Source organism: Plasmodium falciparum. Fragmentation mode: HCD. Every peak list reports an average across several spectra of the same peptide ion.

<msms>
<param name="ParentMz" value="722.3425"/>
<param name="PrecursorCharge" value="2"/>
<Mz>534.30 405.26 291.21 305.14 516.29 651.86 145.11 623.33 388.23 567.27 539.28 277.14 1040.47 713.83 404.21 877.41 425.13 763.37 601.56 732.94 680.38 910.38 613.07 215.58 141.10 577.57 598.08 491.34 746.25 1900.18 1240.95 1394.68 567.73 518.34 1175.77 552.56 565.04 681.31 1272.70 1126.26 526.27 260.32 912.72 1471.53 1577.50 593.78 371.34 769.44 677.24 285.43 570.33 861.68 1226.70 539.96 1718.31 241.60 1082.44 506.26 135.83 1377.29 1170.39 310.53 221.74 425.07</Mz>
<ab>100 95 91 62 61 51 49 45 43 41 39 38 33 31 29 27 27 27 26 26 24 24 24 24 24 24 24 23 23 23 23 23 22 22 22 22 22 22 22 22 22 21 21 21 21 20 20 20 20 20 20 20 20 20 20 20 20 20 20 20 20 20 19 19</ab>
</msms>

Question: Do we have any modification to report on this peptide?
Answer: Yes, specifically an iTRAQ 4-plex tag on the N-terminus, carbamidomethylation on C1 and an iTRAQ 4-plex tag on K9.

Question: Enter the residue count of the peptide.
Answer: 9 residues in total.

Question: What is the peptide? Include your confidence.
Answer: [iTRAQ4plex]-C[Carbamidomethyl]VYNNDENK[iTRAQ4plex]
Conf.: 0.99

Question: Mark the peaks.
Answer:
291.21 y1
405.26 y2
534.30 y3
763.37 y5
877.41 y6
1040.47 y7
305.14 b1
404.21 b2
567.27 b3
681.31 b4
910.38 b6
388.23 y2-NH3
516.29 y3-H2O
277.14 a1
539.28 a3
713.83 prec-NH3(2+)
145.11 whole tag

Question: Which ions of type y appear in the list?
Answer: y1, y2, y3, y5, y6 and y7.

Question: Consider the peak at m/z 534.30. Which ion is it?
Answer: Ion y3 is the peak at m/z 534.30: the last 3 residues (ENK), charge 1+.

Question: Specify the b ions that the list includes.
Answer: b1, b2, b3, b4 and b6.